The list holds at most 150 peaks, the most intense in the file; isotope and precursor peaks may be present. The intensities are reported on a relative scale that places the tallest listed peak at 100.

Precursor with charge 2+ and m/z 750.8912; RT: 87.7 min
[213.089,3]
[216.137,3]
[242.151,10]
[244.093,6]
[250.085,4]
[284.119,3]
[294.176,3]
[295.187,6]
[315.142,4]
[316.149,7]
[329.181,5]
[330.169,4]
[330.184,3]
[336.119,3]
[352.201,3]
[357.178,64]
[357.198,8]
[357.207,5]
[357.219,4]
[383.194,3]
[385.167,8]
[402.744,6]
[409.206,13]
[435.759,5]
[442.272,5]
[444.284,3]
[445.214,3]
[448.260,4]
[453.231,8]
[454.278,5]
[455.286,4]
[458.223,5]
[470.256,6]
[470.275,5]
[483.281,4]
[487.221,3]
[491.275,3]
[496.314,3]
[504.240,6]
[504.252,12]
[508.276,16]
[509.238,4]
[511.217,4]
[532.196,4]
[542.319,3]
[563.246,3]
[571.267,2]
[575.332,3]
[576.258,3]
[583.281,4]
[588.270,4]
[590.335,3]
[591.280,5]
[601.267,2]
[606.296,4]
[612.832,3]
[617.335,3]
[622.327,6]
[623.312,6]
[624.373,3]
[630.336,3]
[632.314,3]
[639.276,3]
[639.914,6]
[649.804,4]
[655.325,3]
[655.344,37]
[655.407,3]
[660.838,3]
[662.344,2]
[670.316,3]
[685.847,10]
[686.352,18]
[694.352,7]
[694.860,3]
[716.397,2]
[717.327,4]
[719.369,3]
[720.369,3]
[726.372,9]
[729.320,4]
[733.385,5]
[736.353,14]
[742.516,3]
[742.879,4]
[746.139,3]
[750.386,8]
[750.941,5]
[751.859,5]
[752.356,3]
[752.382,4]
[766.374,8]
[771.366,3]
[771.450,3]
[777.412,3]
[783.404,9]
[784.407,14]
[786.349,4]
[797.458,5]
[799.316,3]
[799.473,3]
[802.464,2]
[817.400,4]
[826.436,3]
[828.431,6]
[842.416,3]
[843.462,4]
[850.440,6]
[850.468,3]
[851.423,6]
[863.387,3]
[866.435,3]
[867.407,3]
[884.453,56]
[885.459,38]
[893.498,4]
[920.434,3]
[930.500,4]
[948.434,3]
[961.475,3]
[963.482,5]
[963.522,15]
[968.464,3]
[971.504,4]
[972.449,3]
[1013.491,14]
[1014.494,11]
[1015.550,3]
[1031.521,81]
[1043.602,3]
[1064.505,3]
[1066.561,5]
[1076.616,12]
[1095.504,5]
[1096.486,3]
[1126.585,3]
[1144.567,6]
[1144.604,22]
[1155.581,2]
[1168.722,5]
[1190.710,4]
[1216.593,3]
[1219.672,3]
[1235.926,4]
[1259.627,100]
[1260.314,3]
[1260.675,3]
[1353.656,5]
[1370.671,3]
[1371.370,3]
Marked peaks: b2 (242.15), QD internal (244.09), y2 (294.18), a3 (329.18), b3 (357.18), y6-H2O++ (383.19), y3 (409.21), b4-NH3 (453.23), b4 (470.26), y4 (508.28), FVDF internal (509.24), b5 (617.34), y5 (655.34), y11-NH3++ (685.85), y11++ (694.35), y11++ 13C (694.86), y6-NH3 (766.37), y6 (783.40), b7-H2O (828.43), y7-H2O (866.44), y7 (884.45), y7 13C (885.46), y8 (1031.52), y9-H2O (1126.59), y9 (1144.60), y10 (1259.63), y11-NH3 (1370.67)
Top candidate: LQDIFTQFVDFK, 99%
Modified residues: none; Molecular formula: C72H105N15O20; Theoretical neutral mass: 1499.7660 Da; Error: +1.2 ppm; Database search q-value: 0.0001; Measured neutral mass: 1499.768 Da; Stretches of unproven order: F11-K12

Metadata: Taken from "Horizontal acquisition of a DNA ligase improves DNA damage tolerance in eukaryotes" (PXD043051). Material from Adineta vaga was analysed. The sample: material: whole animal soluble protein extract. Digestion was done with trypsin. Spectra from timsTOF Pro.